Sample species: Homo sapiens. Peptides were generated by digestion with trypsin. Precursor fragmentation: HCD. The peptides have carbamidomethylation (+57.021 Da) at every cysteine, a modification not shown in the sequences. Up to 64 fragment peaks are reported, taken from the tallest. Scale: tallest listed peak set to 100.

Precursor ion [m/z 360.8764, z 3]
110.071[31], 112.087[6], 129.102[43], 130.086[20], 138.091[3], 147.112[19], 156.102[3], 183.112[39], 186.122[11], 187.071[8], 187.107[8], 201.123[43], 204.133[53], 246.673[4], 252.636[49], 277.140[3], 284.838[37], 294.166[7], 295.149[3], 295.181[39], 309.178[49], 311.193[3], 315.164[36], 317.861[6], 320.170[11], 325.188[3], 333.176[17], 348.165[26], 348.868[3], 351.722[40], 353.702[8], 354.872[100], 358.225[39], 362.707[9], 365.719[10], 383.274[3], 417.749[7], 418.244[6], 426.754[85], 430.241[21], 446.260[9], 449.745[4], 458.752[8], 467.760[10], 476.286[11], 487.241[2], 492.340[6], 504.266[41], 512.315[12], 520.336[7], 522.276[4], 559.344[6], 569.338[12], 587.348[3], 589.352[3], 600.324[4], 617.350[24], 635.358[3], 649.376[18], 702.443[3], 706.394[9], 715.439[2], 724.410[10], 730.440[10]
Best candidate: EVHRLIEGK
Confidence: 99%
Competing matches: nothing close
Molecular formula: C47H81N15O14
Matched intensity: 79%
Cleavages seen: 8 of 8
Protein: Tubulin polymerization-promoting protein (TPPP, O94811)
Order not fixed by the main ion series: none
Fragment annotation:
110.071[31] (imm. H), 112.087[6] (imm. R-NH3), 129.102[43] (y1-H2O), 130.086[20] (y1-NH3), 138.091[3] (?), 147.112[19] (y1), 156.102[3] (?), 183.112[39] (?), 186.122[11] (y2-H2O), 187.071[8] (EG internal), 187.107[8] (y2-NH3), 201.123[43] (a2), 204.133[53] (y2), 246.673[4] (?), 252.636[49] (b4-H2O++), 277.140[3] (?), 284.838[37] (y7+++), 294.166[7] (HR internal), 295.149[3] (?), 295.181[39] (?), 309.178[49] (b5-H2O++), 311.193[3] (?), 315.164[36] (y3-H2O), 317.861[6] (y8+++), 320.170[11] (?), 325.188[3] (?), 333.176[17] (y3), 348.165[26] (b3-H2O), 348.868[3] (?), 351.722[40] (?), 353.702[8] (?), 354.872[100] (prec-H2O+++), 358.225[39] (y6++), 362.707[9] (?), 365.719[10] (b6-H2O++), 383.274[3] (RLI internal), 417.749[7] (y7-H2O++), 418.244[6] (y7-NH3++), 426.754[85] (y7++), 430.241[21] (b7-H2O++), 446.260[9] (y4), 449.745[4] (?), 458.752[8] (b8-H2O++), 467.760[10] (b8++), 476.286[11] (y8++), 487.241[2] (?), 492.340[6] (?), 504.266[41] (b4-H2O), 512.315[12] (RLIE internal), 520.336[7] (HRLI internal), 522.276[4] (b4), 559.344[6] (y5), 569.338[12] (?), 587.348[3] (?), 589.352[3] (?), 600.324[4] (?), 617.350[24] (b5-H2O), 635.358[3] (b5), 649.376[18] (?), 702.443[3] (?), 706.394[9] (?), 715.439[2] (y6), 724.410[10] (?), 730.440[10] (b6-H2O)